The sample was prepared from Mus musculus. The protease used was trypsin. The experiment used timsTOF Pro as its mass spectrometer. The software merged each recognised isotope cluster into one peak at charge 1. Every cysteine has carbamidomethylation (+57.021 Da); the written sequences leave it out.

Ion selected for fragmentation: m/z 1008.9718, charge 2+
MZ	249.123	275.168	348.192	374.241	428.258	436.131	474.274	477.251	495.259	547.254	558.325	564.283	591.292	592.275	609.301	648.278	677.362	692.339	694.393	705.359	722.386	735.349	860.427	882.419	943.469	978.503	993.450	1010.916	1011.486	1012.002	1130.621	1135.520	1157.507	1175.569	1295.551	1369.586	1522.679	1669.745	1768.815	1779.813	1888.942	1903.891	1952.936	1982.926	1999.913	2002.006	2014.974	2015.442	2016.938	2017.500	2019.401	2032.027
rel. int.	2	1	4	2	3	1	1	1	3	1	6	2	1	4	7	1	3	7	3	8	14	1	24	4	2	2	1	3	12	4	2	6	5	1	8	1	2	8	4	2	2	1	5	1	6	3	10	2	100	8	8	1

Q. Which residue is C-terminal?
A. Residue: lysine (K).

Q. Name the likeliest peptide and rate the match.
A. TFVFNICGAM(ox)PACGTVAGK
How sure: 99%
Also possible: none in contention

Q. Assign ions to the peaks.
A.
- 249.123: b2
- 275.168: y3
- 348.192: b3
- 374.241: y4
- 436.131: CGAM(ox) internal
- 474.274: VFNI internal
- 477.251: b4-H2O
- 495.259: b4
- 591.292: b5-H2O
- 592.275: b5-NH3
- 609.301: b5
- 648.278: y13 2+
- 692.339: y7
- 694.393: a6
- 705.359: b6-NH3
- 722.386: b6
- 860.427: y9
- 882.419: b7
- 943.469: y10-CH4SO
- 993.450: b9-NH3
- 1135.520: y12
- 1157.507: b10
- 1295.551: y13
- 1522.679: y15
- 1669.745: y16
- 1768.815: y17
- 2016.938: precursor

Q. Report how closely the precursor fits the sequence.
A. Computed m/z 1008.9706, giving +1.2 ppm error.